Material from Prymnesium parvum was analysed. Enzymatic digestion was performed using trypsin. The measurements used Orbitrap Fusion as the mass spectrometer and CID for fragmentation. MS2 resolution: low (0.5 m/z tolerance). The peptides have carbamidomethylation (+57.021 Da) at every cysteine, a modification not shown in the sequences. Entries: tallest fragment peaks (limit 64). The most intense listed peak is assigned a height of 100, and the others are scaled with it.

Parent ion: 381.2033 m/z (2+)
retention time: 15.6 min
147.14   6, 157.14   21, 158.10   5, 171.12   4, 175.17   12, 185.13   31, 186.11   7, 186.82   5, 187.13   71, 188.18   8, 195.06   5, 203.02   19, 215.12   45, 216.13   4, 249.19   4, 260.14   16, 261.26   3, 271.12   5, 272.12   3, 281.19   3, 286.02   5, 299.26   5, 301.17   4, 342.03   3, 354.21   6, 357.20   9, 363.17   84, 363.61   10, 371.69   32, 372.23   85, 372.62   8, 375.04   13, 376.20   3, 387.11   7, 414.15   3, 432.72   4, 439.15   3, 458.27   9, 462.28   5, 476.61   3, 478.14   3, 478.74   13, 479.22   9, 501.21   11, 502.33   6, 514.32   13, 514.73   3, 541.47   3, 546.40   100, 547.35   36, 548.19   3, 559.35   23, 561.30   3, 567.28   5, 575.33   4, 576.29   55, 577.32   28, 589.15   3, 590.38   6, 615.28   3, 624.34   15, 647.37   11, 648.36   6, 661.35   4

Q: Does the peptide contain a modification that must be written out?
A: Modifications to report: none.

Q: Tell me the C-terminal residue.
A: Lysine [K].

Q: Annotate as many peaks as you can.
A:
| m/z | ion |
|---|---|
| 147.14 | y1+ |
| 260.14 | y2+ |
| 375.04 | y3+ |
| 462.28 | y4+ |
| 185.13 | b2+ |
| 387.11 | b4+ |
| 615.28 | b6+ |
| 357.20 | y3-H2O+ |
| 157.14 | a2+ |
| 372.23 | p-H2O++ |
| 376.20 | y3+ M+1 |

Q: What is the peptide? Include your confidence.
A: LADSDLK
How sure: fairly high

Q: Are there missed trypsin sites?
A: The peptide contains none.